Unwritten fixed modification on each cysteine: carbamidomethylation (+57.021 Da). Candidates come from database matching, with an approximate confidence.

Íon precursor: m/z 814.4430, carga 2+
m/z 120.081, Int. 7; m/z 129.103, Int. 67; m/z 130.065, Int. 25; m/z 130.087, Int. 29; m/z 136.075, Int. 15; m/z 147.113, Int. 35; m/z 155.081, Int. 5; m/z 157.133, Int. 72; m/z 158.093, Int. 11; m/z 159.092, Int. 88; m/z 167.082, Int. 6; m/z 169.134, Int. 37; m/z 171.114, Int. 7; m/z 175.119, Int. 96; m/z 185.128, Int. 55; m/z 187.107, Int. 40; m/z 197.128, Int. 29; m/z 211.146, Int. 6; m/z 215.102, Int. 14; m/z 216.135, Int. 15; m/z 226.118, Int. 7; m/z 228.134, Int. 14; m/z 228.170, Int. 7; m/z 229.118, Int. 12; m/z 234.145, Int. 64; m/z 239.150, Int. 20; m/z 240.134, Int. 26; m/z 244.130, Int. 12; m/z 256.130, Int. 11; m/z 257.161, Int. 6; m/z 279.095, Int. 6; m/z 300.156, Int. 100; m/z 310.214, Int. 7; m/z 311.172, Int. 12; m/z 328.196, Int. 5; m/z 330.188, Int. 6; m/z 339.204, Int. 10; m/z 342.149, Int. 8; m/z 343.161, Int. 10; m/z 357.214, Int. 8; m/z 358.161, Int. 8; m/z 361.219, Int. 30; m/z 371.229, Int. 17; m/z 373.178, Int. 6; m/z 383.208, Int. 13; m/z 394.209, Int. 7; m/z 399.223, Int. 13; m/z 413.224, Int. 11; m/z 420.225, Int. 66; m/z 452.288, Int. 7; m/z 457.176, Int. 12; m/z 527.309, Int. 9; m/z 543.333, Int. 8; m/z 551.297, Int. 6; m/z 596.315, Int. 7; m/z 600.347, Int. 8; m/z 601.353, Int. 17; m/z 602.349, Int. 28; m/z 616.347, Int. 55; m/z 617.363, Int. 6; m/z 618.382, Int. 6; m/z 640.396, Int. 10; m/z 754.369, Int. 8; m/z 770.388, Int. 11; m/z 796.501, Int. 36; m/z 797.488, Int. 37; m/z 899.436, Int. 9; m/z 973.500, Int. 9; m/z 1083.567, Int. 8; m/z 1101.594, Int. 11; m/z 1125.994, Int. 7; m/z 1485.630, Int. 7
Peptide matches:
* ALDVQKDELPVWSK: 99%
Mods: none; Formula: C74H118N18O23; Monoisotopic mass: 1626.8617 Da; Bond coverage: 9 of 13; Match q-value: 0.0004; Stretches of unproven order: A1-L2, D7-L9, P10-V11
Assignments:
* 129.10 = y1-H2O
* 130.09 = y1-NH3
* 147.11 = y1
* 157.13 = a2
* 159.09 = immonium W
* 169.13 = int PV-CO
* 185.13 = b2
* 187.11 = int DV-CO
* 197.13 = int PV
* 211.15 = int LP
* 215.10 = int DV
* 216.14 = y2-H2O
* 228.13 = int VQ
* 229.12 = int LD
* 234.15 = y2
* 244.13 = int KD
* 257.16 = int QK
* 300.16 = b3
* 310.21 = int LPV
* 343.16 = int DVQ
* 358.16 = int DEL
* 371.23 = a4
* 383.21 = int PVW
* 399.22 = b4
* 420.23 = y3
* 551.30 = y9++
* 596.32 = b11-NH3++
* 616.35 = y5
* 973.50 = y8
* 1101.59 = y9

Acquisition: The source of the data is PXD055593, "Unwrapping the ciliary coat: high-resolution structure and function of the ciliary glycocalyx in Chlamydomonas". Species sampled: Chlamydomonas reinhardtii. Conditions of this sample: strain: M32; genotype: wild type; material: isolated cilia. Proteins were proteolysed with trypsin. Fragmentation: HCD; instrument: Q Exactive HF.